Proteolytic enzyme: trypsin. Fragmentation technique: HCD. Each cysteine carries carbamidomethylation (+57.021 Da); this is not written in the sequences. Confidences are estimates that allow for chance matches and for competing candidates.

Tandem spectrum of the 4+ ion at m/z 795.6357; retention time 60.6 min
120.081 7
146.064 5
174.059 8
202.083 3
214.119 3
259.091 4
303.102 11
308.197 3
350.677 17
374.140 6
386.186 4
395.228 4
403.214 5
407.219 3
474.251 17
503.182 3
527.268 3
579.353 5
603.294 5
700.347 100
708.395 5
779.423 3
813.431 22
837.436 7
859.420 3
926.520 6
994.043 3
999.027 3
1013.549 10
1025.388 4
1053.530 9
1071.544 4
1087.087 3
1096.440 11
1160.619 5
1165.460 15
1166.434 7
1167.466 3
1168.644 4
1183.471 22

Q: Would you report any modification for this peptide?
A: Yes. Modification(s): acetylation on the N-terminus.

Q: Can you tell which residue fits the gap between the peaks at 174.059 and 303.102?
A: Observed difference: 129.043. Matching residue: glutamate (E). Residue mass: 129.043.

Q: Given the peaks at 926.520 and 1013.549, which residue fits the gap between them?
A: The gap comes to 87.029. The residue that fits is serine (S), residue mass 87.032.

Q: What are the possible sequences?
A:
* [Acetyl]-MEAEEAQHGASPPISAIEEFSIIPEAPMR (confidence 0.99)

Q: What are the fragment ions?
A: 403.214 = y3; 474.251 = y4; 603.294 = y5; 700.347 = y6; 350.677 = y6²⁺; 813.431 = y7; 407.219 = y7²⁺; 926.520 = y8; 1013.549 = y9; 1160.619 = y10; 999.027 = y18²⁺; 174.059 = b1; 303.102 = b2; 374.140 = b3; 503.182 = b4; 1096.440 = b10; 1183.471 = b11; 386.186 = y3-NH3; 1165.460 = b11-H2O; 146.064 = a1; 308.197 = int PPI; 395.228 = int SPPI; 579.353 = int PPISAI; 120.081 = Imm-F

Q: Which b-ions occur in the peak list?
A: b1, b2, b3, b4, b10 and b11.